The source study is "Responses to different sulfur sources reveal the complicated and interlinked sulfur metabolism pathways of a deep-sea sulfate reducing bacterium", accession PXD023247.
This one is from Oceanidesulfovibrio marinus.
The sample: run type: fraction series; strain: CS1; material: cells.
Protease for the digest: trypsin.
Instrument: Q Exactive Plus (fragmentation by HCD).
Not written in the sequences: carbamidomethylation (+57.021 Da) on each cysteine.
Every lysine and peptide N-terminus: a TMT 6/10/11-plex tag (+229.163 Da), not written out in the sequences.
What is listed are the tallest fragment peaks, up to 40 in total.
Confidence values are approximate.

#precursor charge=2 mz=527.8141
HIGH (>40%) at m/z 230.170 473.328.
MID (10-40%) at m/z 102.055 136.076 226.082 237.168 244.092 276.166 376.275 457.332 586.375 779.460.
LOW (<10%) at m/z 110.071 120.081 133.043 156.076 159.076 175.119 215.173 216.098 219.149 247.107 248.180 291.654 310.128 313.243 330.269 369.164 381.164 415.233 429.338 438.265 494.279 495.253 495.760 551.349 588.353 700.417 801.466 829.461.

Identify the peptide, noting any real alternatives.
1) HALIDTR [probable]

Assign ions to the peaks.
y1 175.119, y2 276.166, b2 438.265, b3 551.349, b5 779.460, imm H 110.071, cleaved tag 230.170

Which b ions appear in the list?
b2, b3 and b5.